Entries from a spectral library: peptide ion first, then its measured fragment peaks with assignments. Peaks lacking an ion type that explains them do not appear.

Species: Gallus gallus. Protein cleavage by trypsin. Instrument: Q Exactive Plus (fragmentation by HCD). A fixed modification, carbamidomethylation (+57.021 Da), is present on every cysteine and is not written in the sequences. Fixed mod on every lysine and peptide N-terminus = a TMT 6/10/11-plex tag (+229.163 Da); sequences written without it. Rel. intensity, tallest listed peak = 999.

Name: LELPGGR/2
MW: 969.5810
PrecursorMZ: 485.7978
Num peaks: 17
112.087 140 immonium R-NH3
158.092 220 y1-NH3
175.118 442 y1
212.102 87 internal-PGG
230.170 999 cleaved tag
315.258 119 a1
343.253 178 b1
369.187 415 y4-NH3
386.214 263 y4
444.302 88 a2
472.296 753 b2
499.297 382 y5
557.387 110 a3
585.380 598 b3
628.341 172 y6
739.450 103 b5
796.472 152 b6
Assignment confidence: confident

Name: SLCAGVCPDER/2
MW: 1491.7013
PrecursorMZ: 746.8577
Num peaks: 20
112.087 62 immonium R-NH3
133.043 53 immonium C(cam)
175.119 469 y1
230.170 461 cleaved tag
286.150 77 y2-H2O
304.161 999 y2
317.202 188 b1
430.286 131 b2
499.212 71 y4-NH3
516.236 55 y4
590.315 132 b3
661.349 78 b4
718.377 215 b5
737.853 158 prec-H2O++
789.447 113 a6
817.445 191 b6
832.361 59 y7
977.468 144 b7
1063.430 88 y9
1189.552 313 b9
Assignment confidence: confident

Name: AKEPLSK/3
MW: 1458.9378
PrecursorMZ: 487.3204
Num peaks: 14
230.170 999 cleaved tag
301.207 135 b1
329.734 116 b2++
376.275 371 y1
394.256 706 b3++
442.783 158 b4++
463.307 386 y2
481.316 132 prec-H2O+++
490.317 156 b5-H2O++
499.325 219 b5++
576.388 140 y3
580.376 150 y6++
673.443 697 y4
802.485 98 y5
Assignment confidence: confident

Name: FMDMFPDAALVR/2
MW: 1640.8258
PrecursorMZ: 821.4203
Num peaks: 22
120.080 101 immonium F
175.118 473 y1
213.085 143 internal-PD
230.169 766 cleaved tag
257.158 83 y2-NH3
284.122 154 internal-PDA
349.242 155 a1
377.237 356 b1
458.301 63 y4
508.278 82 b2
529.343 999 y5
623.302 755 b3
741.414 202 y7
754.341 379 b4
888.475 123 y8
901.409 536 b5
1019.531 548 y9
1113.489 334 b7
1134.544 112 y10
1184.514 102 b8
1255.549 218 b9
1265.588 222 y11
Assignment confidence: confident

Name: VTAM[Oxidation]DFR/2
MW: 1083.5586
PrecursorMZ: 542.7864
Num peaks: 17
112.087 28 immonium R-NH3
120.081 124 immonium F
158.092 69 y1-NH3
175.119 165 y1
230.170 257 cleaved tag
301.243 97 a1
305.160 72 y2-NH3
322.187 999 y2
329.238 122 b1
430.286 68 b2
473.330 28 a3
501.325 65 b3
510.787 509 prec-CH4SO++
584.360 38 b4-CH4SO
692.333 49 y6-CH4SO
699.386 512 b5-CH4SO
763.386 63 b5
Assignment confidence: confident

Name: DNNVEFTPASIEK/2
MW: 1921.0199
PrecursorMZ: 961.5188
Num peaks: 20
230.170 999 cleaved tag
345.197 130 b1
376.275 547 y1
459.239 90 b2
505.318 227 y2
545.287 84 a3
573.282 249 b3
644.358 162 a4
672.350 241 b4
705.434 109 y4
773.403 81 a5
801.390 318 b5
873.522 379 y6
948.464 163 b6
952.509 115 prec-H2O++
953.011 300 prec-NH3++
974.568 130 y7
1031.500 82 b7-H2O
1049.509 226 b7
1121.633 93 y8
Assignment confidence: confident